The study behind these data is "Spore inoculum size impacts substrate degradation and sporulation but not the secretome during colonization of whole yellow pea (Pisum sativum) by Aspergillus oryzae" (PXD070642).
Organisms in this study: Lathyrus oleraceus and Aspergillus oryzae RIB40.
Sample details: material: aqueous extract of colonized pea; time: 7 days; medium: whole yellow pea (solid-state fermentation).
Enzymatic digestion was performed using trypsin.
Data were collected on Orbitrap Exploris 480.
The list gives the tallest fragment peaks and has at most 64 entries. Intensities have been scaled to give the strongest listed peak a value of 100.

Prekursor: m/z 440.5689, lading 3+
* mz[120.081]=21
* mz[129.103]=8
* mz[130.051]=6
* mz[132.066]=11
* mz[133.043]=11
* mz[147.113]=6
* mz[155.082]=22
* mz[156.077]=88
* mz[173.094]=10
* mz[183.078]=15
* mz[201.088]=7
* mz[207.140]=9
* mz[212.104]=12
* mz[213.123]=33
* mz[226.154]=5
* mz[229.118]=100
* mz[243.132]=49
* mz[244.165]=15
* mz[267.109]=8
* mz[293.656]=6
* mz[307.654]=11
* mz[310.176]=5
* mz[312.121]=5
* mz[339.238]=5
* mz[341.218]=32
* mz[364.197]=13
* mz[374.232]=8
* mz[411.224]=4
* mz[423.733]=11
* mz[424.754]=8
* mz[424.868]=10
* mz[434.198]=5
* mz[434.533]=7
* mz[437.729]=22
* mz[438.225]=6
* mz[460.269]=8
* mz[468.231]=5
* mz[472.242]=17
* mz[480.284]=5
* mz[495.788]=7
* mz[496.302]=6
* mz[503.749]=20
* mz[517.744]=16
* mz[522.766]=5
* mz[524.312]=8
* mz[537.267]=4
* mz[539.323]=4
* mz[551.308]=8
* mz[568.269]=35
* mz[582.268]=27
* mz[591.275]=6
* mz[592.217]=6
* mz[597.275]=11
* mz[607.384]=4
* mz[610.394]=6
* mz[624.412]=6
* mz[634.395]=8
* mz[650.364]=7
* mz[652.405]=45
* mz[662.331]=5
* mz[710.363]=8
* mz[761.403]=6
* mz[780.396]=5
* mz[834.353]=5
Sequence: EAEAATHGIVPPK (confidence 99%)
PTMs: none | Formula: C58H94N16O19 | Matched intensity: 16% | Precursor neutral mass: 1318.685 Da
Assigned peaks: y1-H2O+ (129.103) | y1+ (147.113) | a2+ (173.094) | b2-H2O+ (183.078) | b2+ (201.088) | y2-H2O+ (226.154) | y2+ (244.165) | b3-H2O+ (312.121) | y3+ (341.218) | y7++ (374.232) | y8++ (424.754) | y9++ (460.269) | y10++ (495.788) | y11-H2O++ (551.308) | y6+ (610.394)